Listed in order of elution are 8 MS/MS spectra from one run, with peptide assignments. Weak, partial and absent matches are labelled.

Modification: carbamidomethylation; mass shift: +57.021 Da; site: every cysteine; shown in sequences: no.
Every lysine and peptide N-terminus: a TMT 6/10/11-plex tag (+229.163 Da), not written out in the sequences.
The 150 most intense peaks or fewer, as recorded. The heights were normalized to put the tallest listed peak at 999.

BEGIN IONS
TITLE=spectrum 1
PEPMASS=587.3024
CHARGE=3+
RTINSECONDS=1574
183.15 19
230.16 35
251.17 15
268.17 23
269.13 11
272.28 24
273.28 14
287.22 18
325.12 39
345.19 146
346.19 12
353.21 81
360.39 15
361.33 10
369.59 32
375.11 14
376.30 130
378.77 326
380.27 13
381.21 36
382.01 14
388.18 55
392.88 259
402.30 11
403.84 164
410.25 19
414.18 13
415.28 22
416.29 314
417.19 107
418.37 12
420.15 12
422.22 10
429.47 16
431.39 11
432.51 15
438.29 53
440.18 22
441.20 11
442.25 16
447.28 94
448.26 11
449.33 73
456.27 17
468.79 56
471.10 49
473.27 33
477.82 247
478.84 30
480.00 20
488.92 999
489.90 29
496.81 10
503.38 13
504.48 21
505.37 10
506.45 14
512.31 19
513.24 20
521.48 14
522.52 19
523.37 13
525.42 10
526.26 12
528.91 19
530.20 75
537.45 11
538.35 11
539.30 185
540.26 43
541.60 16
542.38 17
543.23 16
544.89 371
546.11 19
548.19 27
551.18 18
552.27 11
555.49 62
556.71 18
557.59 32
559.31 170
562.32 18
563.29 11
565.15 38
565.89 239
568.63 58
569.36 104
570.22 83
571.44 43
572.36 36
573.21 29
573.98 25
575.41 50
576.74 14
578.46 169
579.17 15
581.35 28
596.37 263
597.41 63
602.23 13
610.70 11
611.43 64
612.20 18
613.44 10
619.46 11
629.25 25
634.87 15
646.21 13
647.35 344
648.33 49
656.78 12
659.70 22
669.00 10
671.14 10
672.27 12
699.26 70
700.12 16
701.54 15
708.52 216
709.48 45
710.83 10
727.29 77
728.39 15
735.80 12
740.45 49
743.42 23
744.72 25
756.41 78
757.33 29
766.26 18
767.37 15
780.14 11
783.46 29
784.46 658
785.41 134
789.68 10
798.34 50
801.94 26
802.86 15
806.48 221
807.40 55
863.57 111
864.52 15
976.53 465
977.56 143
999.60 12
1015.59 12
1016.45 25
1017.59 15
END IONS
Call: no confident match

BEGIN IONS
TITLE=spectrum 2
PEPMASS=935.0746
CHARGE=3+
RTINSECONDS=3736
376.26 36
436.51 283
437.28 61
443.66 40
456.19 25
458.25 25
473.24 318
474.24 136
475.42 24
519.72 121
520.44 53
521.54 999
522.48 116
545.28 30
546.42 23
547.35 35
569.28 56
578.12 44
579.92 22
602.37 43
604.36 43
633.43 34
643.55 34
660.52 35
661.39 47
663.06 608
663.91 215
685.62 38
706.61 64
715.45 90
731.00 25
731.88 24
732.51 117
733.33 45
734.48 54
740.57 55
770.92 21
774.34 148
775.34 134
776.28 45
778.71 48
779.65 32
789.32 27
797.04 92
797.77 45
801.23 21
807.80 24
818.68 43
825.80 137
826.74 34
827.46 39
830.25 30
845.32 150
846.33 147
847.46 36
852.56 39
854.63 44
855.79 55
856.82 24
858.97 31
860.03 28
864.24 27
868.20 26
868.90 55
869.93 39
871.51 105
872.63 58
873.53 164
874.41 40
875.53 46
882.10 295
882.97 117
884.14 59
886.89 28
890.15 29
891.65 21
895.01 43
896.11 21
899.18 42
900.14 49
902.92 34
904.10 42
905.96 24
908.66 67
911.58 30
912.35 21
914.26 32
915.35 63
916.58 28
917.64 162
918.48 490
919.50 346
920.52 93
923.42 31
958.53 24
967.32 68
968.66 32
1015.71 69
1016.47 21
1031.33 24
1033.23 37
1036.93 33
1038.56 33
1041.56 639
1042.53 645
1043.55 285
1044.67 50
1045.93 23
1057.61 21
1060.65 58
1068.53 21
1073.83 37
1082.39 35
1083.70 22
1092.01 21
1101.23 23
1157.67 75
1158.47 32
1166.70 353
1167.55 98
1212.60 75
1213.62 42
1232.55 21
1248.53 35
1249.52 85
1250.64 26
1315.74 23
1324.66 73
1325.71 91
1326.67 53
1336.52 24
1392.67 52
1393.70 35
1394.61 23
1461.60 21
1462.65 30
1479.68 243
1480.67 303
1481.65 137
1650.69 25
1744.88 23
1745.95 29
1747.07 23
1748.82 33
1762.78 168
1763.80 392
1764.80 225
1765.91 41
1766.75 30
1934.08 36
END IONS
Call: GDNSEGEP(ox)GCSGSP(ox)GLP(ox)GPP(ox)GMP(ox)GQR
ID confidence: leaning
Other contenders: none close
Ion assignments: 473.24 = y(4), 604.36 = y(5), 661.39 = y(6), 774.34 = y(7), 871.51 = y(8), 436.51 = y(8)++, 1041.56 = y(10), 521.54 = y(10)++, 1324.66 = y(13), 663.06 = y(13)++, 732.51 = b(5), 789.32 = b(6), 918.48 = b(7), 1248.53 = b(10), 1392.67 = b(12), 1479.68 = b(13), 797.04 = b(14)++, 825.80 = b(15)++, 1762.78 = b(16), 882.10 = b(16)++, 715.45 = b(5)-NH3, 1461.60 = b(13)-H2O, 474.24 = y(4) M+1, 733.33 = b(5) M+1, 872.63 = y(8) M+1, 919.50 = b(7) M+1

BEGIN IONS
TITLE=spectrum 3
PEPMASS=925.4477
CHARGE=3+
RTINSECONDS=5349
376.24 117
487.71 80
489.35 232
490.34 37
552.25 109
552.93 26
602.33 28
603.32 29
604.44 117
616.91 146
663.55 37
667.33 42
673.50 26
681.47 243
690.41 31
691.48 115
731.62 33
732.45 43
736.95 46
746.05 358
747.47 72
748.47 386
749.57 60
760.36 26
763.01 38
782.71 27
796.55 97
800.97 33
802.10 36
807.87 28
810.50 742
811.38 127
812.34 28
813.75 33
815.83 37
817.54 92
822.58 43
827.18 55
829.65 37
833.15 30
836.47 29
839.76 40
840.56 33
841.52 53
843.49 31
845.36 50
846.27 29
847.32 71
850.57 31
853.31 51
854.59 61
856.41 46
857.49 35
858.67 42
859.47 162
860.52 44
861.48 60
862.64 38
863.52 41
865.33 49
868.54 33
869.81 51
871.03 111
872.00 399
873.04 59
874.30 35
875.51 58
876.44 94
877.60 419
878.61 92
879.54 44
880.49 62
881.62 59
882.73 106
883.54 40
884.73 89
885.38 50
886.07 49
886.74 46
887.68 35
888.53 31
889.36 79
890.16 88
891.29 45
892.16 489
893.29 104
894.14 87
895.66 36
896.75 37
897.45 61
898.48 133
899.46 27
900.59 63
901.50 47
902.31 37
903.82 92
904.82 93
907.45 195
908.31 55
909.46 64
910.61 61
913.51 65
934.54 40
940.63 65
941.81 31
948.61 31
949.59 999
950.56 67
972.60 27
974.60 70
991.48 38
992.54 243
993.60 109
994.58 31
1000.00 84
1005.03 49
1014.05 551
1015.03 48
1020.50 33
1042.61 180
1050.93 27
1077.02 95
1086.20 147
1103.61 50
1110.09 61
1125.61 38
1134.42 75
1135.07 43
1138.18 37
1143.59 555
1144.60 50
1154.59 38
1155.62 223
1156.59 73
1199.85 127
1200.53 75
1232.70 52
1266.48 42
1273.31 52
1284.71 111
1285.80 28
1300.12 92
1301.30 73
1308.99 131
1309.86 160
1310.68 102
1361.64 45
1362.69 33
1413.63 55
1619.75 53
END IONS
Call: KEEEEEEEEYDEGSN(deam)LK
ID confidence: confident
Other contenders: none close
Mods: deamidation on N15
Chemical formula: C109[13C]12H187N22[15N]3O48
Bond coverage: 13 of 16
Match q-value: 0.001
Ion assignments: 376.24 = y(1), 489.35 = y(2), 604.44 = y(3), 691.48 = y(4), 748.47 = y(5), 877.60 = y(6), 992.54 = y(7), 1155.62 = y(8), 1284.71 = y(9), 1413.63 = y(10), 974.60 = b(4), 487.71 = b(4)++, 1103.61 = b(5), 552.25 = b(5)++, 1232.70 = b(6), 616.91 = b(6)++, 1361.64 = b(7), 681.47 = b(7)++, 746.05 = b(8)++, 1619.75 = b(9), 810.50 = b(9)++, 892.16 = b(10)++, 949.59 = b(11)++, 1014.05 = b(12)++, 1042.61 = b(13)++, 1086.20 = b(14)++, 1143.59 = b(15)++, 859.47 = y(6)-H2O, 1077.02 = b(14)-H2O++, 817.54 = a(3), 490.34 = y(2) M+1, 749.57 = y(5) M+1, 878.61 = y(6) M+1, 993.60 = y(7) M+1, 1156.59 = y(8) M+1, 1285.80 = y(9) M+1, 1362.69 = b(7) M+1

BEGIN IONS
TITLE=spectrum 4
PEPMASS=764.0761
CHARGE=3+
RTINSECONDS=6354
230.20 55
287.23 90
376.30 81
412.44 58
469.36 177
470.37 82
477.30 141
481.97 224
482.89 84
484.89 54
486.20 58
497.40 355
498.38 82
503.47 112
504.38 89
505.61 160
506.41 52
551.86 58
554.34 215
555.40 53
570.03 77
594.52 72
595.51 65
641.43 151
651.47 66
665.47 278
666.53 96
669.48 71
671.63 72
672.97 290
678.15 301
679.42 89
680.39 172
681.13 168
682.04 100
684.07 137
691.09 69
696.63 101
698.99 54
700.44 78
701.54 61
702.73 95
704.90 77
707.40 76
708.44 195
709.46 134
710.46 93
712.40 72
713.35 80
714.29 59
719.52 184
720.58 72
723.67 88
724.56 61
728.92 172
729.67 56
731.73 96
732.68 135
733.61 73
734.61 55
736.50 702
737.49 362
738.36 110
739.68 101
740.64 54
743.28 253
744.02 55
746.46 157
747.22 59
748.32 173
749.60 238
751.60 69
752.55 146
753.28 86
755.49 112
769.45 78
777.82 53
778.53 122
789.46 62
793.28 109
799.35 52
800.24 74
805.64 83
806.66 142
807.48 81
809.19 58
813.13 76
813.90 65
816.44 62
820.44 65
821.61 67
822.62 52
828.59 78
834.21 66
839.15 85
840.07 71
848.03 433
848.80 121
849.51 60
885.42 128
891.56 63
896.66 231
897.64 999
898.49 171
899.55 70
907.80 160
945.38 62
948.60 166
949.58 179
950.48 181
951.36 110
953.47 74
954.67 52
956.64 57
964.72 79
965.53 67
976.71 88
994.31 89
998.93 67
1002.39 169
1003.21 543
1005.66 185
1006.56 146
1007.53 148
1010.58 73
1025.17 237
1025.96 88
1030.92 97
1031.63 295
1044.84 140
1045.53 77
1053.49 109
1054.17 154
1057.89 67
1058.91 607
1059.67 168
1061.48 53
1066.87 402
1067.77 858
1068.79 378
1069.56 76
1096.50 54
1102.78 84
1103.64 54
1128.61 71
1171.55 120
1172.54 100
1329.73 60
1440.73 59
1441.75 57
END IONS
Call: GPLPAAPPTAPERQPSW(kyn)ER
ID confidence: fairly confident
Other contenders: none close
Mods: oxidation to kynurenine on W17
Chemical formula: C99[13C]4H161N28[15N]O30
Bond coverage: 12 of 18
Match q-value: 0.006
Ion assignments: 481.97 = y(7)++, 681.13 = y(11)++, 897.64 = y(16)++, 287.23 = b(1), 497.40 = b(3), 594.52 = b(4), 665.47 = b(5), 736.50 = b(6), 1031.63 = b(9), 1102.78 = b(10), 551.86 = b(10)++, 743.28 = b(13)++, 994.31 = b(17)++, 1058.91 = b(18)++, 1171.55 = y(9)-NH3, 1440.73 = y(12)-NH3, 469.36 = a(3), 498.38 = b(3) M+1, 666.53 = b(5) M+1, 737.49 = b(6) M+1, 1103.64 = b(10) M+1, 1172.54 = y(9)-NH3 M+1, 1441.75 = y(12)-NH3 M+1

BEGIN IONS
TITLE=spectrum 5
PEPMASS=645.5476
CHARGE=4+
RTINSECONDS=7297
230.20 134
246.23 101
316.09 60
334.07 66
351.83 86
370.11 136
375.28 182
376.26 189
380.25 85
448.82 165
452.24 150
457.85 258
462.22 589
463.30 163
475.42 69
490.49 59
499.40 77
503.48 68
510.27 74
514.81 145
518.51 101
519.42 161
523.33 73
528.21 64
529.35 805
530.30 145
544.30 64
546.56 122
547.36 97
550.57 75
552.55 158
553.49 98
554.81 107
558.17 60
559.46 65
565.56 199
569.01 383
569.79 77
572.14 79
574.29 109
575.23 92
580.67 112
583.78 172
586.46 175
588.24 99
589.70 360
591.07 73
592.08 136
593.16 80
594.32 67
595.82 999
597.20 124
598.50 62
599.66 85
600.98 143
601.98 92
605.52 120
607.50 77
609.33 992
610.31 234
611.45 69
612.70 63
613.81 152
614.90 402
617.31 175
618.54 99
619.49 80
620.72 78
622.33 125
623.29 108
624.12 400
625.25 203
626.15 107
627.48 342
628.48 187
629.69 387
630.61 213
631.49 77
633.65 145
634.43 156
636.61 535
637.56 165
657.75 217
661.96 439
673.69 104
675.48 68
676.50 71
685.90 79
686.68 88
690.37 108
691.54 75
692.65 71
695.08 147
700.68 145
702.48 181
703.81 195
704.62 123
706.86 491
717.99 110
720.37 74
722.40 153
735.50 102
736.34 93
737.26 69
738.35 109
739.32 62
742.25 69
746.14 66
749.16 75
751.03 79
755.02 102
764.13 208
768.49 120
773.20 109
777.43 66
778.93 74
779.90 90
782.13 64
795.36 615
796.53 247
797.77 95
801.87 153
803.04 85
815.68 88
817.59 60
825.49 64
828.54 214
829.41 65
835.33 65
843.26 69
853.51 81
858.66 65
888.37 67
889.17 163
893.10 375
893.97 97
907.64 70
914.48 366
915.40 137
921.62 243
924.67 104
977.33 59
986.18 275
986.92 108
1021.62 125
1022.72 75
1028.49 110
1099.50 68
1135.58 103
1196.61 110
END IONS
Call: AFVHW(kyn)YVGEGM(ox)EEGEFSEAR
ID confidence: leaning
Other contenders: none close
Ion assignments: 246.23 = y(2), 375.28 = y(3), 462.22 = y(4), 609.33 = y(5), 738.35 = y(6), 795.36 = y(7), 600.98 = y(10)++, 629.69 = y(11)++, 722.40 = y(13)++, 853.51 = y(15)++, 569.01 = b(7)++, 661.96 = b(9)++, 690.37 = b(10)++, 764.13 = b(11)++, 828.54 = b(12)++, 893.10 = b(13)++, 921.62 = b(14)++, 986.18 = b(15)++, 720.37 = y(6)-H2O, 777.43 = y(7)-H2O, 529.35 = b(3)-H2O, 519.42 = b(6)++ or a(3), 463.30 = y(4) M+1, 530.30 = b(3)-H2O M+1, 610.31 = y(5) M+1, 739.32 = y(6) M+1, 796.53 = y(7) M+1

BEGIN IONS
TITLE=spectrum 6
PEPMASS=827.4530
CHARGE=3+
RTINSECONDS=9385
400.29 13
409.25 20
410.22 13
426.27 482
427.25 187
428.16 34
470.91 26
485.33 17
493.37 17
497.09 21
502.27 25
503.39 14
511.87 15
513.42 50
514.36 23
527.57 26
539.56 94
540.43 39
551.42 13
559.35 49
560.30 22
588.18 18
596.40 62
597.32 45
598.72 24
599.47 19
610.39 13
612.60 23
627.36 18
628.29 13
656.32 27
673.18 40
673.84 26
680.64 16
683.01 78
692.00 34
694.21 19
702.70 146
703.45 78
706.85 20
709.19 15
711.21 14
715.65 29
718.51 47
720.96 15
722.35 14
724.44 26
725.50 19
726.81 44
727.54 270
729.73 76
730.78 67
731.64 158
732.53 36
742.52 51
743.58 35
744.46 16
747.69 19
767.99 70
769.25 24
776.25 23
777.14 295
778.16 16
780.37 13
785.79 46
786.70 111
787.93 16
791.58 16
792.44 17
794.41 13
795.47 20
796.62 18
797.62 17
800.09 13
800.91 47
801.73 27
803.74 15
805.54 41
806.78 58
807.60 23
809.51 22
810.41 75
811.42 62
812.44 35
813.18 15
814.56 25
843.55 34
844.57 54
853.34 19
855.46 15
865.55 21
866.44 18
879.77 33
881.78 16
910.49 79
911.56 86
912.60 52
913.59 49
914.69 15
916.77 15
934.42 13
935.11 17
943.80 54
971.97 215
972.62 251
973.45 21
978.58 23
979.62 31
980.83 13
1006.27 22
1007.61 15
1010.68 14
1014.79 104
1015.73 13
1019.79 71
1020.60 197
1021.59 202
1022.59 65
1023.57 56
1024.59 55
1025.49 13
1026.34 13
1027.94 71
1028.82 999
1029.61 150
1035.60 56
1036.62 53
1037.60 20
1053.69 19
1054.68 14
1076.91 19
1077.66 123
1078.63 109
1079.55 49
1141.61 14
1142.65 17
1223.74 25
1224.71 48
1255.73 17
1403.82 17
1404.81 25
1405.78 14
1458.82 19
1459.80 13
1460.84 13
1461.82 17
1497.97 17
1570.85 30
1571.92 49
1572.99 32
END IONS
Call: GSQGPPGPIGPP(ox)GLIGEQGIPGPR
ID confidence: leaning
Other contenders: none close
Ion assignments: 426.27 = y(4), 596.40 = y(6), 724.44 = y(7), 910.49 = y(9), 702.70 = y(14)++, 502.27 = b(3), 559.35 = b(4), 656.32 = b(5), 810.41 = b(7), 1020.60 = b(9), 1077.66 = b(10), 1570.85 = b(15), 971.97 = b(19)++, 409.25 = y(4)-NH3, 777.14 = b(15)-H2O++, 427.25 = y(4) M+1, 560.30 = b(4) M+1

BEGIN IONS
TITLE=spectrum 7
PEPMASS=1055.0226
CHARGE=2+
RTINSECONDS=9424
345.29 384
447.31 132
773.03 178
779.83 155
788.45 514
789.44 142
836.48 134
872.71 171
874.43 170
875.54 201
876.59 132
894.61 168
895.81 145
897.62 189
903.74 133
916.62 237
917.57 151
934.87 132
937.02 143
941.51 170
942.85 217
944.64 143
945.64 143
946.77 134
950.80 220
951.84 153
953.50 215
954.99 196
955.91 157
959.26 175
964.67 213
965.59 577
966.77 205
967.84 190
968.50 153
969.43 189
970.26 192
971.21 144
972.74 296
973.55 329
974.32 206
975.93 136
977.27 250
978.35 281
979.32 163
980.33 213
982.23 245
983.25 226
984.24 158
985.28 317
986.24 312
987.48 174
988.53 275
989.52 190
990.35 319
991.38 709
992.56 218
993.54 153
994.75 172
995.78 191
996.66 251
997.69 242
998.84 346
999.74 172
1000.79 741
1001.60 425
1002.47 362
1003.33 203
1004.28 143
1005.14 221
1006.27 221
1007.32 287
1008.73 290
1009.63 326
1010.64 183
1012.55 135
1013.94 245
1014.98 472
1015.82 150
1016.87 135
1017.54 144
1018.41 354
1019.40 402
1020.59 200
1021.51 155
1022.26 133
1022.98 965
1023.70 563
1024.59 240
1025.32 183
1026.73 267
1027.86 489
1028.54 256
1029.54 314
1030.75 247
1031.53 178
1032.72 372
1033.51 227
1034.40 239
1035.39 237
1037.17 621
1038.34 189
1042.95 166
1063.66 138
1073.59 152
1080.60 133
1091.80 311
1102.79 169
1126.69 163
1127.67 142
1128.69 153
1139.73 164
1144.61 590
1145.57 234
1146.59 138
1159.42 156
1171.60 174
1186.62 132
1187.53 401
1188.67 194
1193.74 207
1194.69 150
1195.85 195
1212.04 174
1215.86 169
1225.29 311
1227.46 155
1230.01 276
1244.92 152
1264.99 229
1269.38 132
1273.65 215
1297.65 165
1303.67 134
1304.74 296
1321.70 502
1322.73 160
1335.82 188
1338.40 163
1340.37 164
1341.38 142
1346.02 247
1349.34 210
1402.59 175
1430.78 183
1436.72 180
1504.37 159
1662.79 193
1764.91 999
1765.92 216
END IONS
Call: N(deam)SLQDQLDEEMEAK
ID confidence: leaning
Other contenders: none close
Ion assignments: 447.31 = y(2), 836.48 = y(5), 965.59 = y(6), 1080.60 = y(7), 1193.74 = y(8), 1321.70 = y(9), 1436.72 = y(10), 1764.91 = y(13), 345.29 = b(1), 788.45 = b(5), 916.62 = b(6), 1029.54 = b(7), 1144.61 = b(8), 1273.65 = b(9), 1662.79 = b(12), 1303.67 = y(9)-H2O, 1012.55 = b(7)-NH3, 789.44 = b(5) M+1, 917.57 = b(6) M+1, 966.77 = y(6) M+1, 1145.57 = b(8) M+1, 1194.69 = y(8) M+1, 1322.73 = y(9) M+1, 1765.92 = y(13) M+1

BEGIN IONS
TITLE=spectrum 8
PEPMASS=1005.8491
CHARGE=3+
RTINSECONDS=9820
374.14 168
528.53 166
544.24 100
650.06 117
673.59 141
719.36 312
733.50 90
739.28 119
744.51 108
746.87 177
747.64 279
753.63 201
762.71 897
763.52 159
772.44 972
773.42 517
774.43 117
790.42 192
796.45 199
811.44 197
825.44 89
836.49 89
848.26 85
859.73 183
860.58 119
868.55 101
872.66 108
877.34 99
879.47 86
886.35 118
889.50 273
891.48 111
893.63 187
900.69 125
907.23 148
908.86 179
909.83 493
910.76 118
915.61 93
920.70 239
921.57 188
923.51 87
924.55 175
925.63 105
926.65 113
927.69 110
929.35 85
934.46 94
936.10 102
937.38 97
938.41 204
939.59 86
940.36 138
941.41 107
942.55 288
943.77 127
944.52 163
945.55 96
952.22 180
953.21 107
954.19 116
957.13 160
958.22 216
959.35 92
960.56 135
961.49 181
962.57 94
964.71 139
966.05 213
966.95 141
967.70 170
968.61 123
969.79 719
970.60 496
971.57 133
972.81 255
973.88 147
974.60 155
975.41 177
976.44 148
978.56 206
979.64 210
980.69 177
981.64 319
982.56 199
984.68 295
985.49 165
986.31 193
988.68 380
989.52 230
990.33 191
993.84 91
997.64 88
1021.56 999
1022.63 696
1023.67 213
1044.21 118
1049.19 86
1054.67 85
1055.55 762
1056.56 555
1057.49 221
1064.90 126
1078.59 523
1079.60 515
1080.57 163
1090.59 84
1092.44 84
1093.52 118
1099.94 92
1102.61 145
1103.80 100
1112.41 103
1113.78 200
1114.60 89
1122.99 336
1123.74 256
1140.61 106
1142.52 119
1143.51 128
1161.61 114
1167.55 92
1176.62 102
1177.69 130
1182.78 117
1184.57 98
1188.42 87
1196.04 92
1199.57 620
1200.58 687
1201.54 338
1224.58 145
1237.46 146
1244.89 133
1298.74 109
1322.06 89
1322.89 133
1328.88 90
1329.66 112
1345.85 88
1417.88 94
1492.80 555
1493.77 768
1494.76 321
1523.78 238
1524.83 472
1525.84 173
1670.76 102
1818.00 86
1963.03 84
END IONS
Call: GSP(ox)GPP(ox)GPIGPP(ox)GFPGAVGSP(ox)GLP(ox)GLQGER
ID confidence: doubtful
Other contenders: none close
Ion assignments: 772.44 = y(7), 942.55 = y(9), 1055.55 = y(10), 1142.52 = y(11), 1199.57 = y(12), 1298.74 = y(13), 1523.78 = y(16), 762.71 = y(16)++, 969.79 = y(20)++, 1054.67 = y(22)++, 544.24 = b(4), 811.44 = b(7), 1021.56 = b(9), 1078.59 = b(10), 1492.80 = b(14), 859.73 = b(17)++, 1122.99 = b(23)++, 924.55 = y(9)-H2O, 773.42 = y(7) M+1, 925.63 = y(9)-H2O M+1, 1022.63 = b(9) M+1, 1056.56 = y(10) M+1

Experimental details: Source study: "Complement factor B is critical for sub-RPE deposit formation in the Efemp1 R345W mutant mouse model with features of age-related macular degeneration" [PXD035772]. Source species: Mus musculus. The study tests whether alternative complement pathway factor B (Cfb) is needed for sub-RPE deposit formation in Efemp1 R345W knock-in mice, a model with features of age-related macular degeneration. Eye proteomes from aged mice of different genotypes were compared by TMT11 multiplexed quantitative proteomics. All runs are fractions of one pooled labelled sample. The peptides result from digestion with trypsin. The instrument in this experiment was Orbitrap Fusion Lumos; ions were fragmented by CID. The fragment scans are low resolution (about ±0.5 m/z).